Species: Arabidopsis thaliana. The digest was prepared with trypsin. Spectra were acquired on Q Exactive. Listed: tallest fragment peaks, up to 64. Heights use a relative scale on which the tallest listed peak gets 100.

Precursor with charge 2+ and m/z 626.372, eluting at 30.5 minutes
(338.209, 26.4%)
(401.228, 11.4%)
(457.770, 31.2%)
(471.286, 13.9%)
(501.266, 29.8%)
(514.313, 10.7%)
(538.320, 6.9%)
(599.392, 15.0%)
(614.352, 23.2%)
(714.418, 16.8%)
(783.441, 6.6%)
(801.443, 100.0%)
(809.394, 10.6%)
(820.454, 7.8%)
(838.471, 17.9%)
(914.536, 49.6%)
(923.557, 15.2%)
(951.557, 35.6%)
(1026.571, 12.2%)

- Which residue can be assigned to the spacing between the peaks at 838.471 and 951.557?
  Between the peaks lies a gap of 113.086, matching leucine or isoleucine (L/I), for which the residue mass is 113.084.

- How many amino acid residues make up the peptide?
  The peptide has 12 residues.

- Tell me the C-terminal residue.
  Lysine, i.e. K.

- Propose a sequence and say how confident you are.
  1. [-17.0265]-QLIISDKGLPGK (99%)

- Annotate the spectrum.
  801.443 y8, 914.536 y9, 951.557 b9, 457.770 y9++, 338.209 b3, 838.471 b8, 714.418 y7, 923.557 a9, 599.392 y6, 401.228 y8++, 514.313 y10++, 820.454 b8-H2O, 538.320 b5, 783.441 y8-H2O

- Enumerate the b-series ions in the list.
  b3, b5, b8 and b9.

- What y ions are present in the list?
  y6, y7, y8, y9 and y10.

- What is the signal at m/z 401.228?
  mz=401.228; ion=y8++; description=the last 8 residues (SDKGLPGK), charge 2+